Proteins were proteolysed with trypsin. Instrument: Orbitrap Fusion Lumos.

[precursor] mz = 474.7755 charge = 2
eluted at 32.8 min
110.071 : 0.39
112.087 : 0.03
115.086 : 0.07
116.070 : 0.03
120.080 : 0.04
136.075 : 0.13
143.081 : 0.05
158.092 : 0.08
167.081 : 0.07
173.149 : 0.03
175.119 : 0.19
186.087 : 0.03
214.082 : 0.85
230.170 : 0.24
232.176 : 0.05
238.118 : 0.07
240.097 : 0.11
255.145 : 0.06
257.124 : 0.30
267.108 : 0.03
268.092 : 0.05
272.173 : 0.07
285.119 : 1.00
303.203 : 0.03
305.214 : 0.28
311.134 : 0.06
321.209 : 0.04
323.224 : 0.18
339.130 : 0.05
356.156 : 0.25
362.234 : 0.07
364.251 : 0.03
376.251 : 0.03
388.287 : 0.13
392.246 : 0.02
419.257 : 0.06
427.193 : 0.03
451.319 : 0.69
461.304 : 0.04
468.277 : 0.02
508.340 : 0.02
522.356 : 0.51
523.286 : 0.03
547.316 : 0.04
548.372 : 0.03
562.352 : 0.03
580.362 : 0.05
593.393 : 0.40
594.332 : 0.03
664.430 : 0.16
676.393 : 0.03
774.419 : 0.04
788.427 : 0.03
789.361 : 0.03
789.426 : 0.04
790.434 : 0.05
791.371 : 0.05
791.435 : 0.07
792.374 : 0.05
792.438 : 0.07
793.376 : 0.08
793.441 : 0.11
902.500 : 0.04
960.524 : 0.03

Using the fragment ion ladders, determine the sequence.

The uncharged mass of the precursor at m/z 474.7755 (2+) is 947.536 Da.

y series read C-terminus first; origin at water plus a proton (19.018):
y1 451.319: +432.301 = K(+304.21)
y2 522.356: +71.037 = A
y3 593.393: +71.037 = A
y4 664.430: +71.037 = A
Remainder from the last y ion to MH+: 284.11 = a gap consistent with F + H, or H + M(+15.99)

Reading from the N-terminal end, the b series starts at a proton (1.007):
b? 214.082: +213.075 = an unread stretch
b? 285.119: +71.037 = A
b? 356.156: +71.037 = A
b? 427.193: +71.037 = A
Difference between MH+ less water and the last b ion: 503.34 = a gap consistent with A + K(+304.21)

These steps get as far as <gap 213.075>AAAAK[TMTpro], leaving the gaps open.

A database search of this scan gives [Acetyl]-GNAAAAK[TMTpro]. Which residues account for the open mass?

- [Acetyl]-GN: calculated 213.075, observed 213.075
Its calculated mass is 947.536 Da, and the precursor gives 947.536.

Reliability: very high
Ion assignments: 115.086 int AA-28, 143.081 int AA, 186.087 a2, 214.082 b2, 257.124 a3, 267.108 b3-18, 268.092 b3-17, 285.119 b3, 305.214 cleaved tag, 339.130 b4-17, 356.156 b4, 427.193 b5, 451.319 y1, 522.356 y2, 593.393 y3, 664.430 y4